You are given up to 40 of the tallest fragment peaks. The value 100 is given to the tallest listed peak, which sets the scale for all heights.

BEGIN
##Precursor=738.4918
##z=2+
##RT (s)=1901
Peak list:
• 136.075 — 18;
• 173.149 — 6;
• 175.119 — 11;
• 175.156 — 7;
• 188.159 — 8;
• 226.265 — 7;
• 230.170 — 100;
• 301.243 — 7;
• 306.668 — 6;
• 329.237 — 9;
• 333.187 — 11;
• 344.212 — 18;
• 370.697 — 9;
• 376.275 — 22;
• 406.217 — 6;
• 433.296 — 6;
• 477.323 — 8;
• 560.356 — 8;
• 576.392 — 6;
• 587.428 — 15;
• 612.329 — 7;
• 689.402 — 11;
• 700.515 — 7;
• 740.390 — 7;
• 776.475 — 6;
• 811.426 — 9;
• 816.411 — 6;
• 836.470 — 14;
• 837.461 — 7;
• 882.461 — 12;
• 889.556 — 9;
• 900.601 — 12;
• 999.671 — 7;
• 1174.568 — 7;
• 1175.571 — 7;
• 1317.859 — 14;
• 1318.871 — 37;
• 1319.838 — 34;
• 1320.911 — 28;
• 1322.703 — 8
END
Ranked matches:
#1 (tmt)-K(tmt)LAEVTK(tmt), very strong, 99%
Precursor error: -0.1 ppm | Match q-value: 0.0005 | Protein's organism: Homo sapiens | Precursor neutral mass: 1474.969 Da | Order taken from the database: A3-E4
Peak labels:
- tag ion, 230.170
- y(1), 376.275
- y(4)-H2O²⁺, 344.212
- b(1), 587.428
- b(4), 900.601
- y(6), 889.556
- y(2), 477.323
- b(5), 999.671
- b(2), 700.515
- y(3), 576.392
- y(5), 776.475

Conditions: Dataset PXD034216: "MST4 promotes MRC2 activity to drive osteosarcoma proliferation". Sampled organism(s): Homo sapiens. Recorded for this sample: strain: SaOS-2; material: osteosarcoma cells; tmt mix: MST4 overexpression and empty vector control, three replicates each. The protease used was trypsin. Run on Orbitrap Fusion, fragmented with HCD.